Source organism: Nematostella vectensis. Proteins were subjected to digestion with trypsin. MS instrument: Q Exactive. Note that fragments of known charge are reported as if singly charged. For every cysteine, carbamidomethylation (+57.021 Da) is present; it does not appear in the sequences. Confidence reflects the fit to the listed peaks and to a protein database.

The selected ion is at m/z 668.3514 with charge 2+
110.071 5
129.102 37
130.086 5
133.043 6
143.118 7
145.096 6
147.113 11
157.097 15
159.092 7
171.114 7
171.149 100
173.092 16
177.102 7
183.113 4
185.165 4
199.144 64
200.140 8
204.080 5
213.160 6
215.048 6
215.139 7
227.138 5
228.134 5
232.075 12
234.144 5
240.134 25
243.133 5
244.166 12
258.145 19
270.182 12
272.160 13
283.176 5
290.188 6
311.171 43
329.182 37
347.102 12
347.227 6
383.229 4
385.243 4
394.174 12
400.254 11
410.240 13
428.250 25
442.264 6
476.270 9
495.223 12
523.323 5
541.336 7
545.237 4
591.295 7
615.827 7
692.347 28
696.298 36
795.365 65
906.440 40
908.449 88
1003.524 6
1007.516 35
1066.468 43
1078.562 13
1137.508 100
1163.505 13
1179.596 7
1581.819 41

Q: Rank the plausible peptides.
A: GVTAVIVNSTCSK
ID confidence: almost certain

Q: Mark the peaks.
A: a(2) = 129.102; y(1)-NH3 = 130.086; imm. C(cam) = 133.043; internal AV-CO = 143.118; internal TA-CO = 145.096; y(1) = 147.113; b(2) = 157.097; internal AV = 171.114; internal TA = 173.092; internal VI-CO = 185.165; internal VI = 213.160; y(2) = 234.144; b(3)-H2O = 240.134; b(3) = 258.145; internal VTA = 272.160; b(4)-H2O = 311.171; b(4) = 329.182; internal TAVI = 385.243; y(3) = 394.174; a(5) = 400.254; b(5)-H2O = 410.240; b(5) = 428.250; y(4) = 495.223; b(6)-H2O = 523.323; b(6) = 541.336; y(6) = 696.298; y(7) = 795.365; y(8) = 908.449; y(9) = 1007.516; y(10) = 1078.562; y(11) = 1179.596